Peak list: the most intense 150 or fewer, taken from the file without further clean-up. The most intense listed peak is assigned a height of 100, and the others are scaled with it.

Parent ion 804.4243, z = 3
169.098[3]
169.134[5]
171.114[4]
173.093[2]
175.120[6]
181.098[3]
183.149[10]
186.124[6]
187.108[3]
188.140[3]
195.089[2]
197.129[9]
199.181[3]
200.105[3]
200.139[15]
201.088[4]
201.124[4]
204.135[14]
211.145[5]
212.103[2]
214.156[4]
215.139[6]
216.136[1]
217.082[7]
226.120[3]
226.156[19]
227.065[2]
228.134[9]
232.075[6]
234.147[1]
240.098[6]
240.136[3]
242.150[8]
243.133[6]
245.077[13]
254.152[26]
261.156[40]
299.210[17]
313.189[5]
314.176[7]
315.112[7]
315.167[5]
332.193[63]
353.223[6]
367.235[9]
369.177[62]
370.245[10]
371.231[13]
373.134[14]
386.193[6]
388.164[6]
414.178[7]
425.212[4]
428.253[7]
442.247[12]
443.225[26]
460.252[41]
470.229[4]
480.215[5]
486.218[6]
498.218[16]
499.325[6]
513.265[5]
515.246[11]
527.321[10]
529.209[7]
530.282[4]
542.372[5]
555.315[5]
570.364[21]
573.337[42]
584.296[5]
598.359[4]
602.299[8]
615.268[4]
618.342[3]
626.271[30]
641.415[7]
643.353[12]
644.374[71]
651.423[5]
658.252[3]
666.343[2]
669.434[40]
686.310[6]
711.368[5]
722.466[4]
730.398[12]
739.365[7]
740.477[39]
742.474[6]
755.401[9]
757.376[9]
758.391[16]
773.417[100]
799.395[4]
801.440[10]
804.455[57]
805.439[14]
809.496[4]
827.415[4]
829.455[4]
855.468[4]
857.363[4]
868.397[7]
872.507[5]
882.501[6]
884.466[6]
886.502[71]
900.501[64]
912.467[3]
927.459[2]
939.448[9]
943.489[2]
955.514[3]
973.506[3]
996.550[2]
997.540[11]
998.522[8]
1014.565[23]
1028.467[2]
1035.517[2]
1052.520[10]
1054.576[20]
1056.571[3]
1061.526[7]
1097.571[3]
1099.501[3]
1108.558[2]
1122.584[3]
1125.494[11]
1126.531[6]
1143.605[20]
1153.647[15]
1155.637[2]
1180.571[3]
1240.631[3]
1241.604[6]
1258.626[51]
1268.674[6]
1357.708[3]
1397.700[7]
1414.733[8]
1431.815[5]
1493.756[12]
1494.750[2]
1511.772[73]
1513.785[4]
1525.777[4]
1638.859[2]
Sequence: [Carbamidomethyl]-LKASLVAC[Carbamidomethyl]PGVDEQLEALQAGGK
Estimated confidence: 50%
Alternatives: LK[Carbamidomethyl]ASLVAC[Carbamidomethyl]PGVDEQLEALQAGGK (prob. 30%)
The site of the modification is ambiguous.
Neutral mass: 2410.251 Da
Peak identities, taking the likeliest candidate: 773.417 -> y(8)+ | 1511.772 -> y(15)+ | 644.374 -> y(7)+ | 886.502 -> y(9)+ | 900.501 -> b(8)+ | 332.193 -> y(4)+ | 369.177 -> PGVD internal | 1258.626 -> y(12)+ | 573.337 -> y(6)+ | 460.252 -> y(5)+ | 261.156 -> y(3)+ | 669.434 -> b(6)+ | 740.477 -> b(7)+ | 254.152 -> PGV internal | 443.225 -> y(5)-NH3+ | 1014.565 -> y(10)+ | 570.364 -> b(5)+ | 1054.576 -> b(10)+ | 1143.605 -> y(11)+ | 299.210 -> b(2)+ | 498.218 -> PGVDE internal | 1153.647 -> b(11)+ | 200.139 -> KA internal | 373.134 -> DEQ internal | 204.135 -> y(2)+ | 245.077 -> DE internal | 371.231 -> ASLV internal | 1493.756 -> y(15)-H2O+ | 442.247 -> b(8)-NH3++ | 997.540 -> b(9)+ | 370.245 -> b(3)+ | 755.401 -> y(8)-H2O+ | 1414.733 -> y(14)+ | 242.150 -> QL internal | 315.112 -> C[Carbamidomethyl]PG internal | 1397.700 -> b(13)+ | 217.082 -> DE-CO internal | 314.176 -> y(7)-NH3++ | 232.075 -> AC[Carbamidomethyl] internal | 1241.604 -> y(12)-NH3+ | 486.218 -> DEQL internal | 884.466 -> b(16)++ | 243.133 -> LE internal | 1268.674 -> b(12)+ | 882.501 -> b(8)-H2O+ | 215.139 -> LE-CO internal | 353.223 -> b(3)-NH3+ | 186.124 -> y(2)-H2O+ | 315.167 -> y(4)-NH3+ | 313.189 -> ALQ internal | 542.372 -> a(5)+ | 872.507 -> a(8)+ | 651.423 -> b(6)-H2O+ | 722.466 -> b(7)-H2O+ | 1525.777 -> b(14)+ | 171.114 -> b(1)+ | 201.124 -> SL internal | 214.156 -> QL-CO internal | 201.088 -> EA internal | 1240.631 -> y(12)-H2O+ | 200.105 -> QA internal | 1357.708 -> y(13)+ | 187.108 -> y(2)-NH3+ | 912.467 -> y(18)-H2O++ | 1638.859 -> b(15)+ | 996.550 -> y(10)-H2O+ | 173.093 -> EA-CO internal | 227.065 -> DE-H2O internal | 1494.750 -> y(15)-H2O+ M+1

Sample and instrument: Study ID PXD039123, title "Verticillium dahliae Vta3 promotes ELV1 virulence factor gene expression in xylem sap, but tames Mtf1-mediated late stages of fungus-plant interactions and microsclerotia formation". Sample: Verticillium dahliae JR2. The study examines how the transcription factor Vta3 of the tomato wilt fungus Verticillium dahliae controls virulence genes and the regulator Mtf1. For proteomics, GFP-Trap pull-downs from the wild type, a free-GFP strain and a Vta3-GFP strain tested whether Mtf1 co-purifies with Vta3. The sample: strain: JR2; material: mycelium; medium: potato dextrose medium; time: 5 days growth; extract: GFP-Trap pull-down eluate. Digestion was done with trypsin. MS instrument: Q Exactive HF. Charge deconvolution was applied to those fragments whose charge was readable.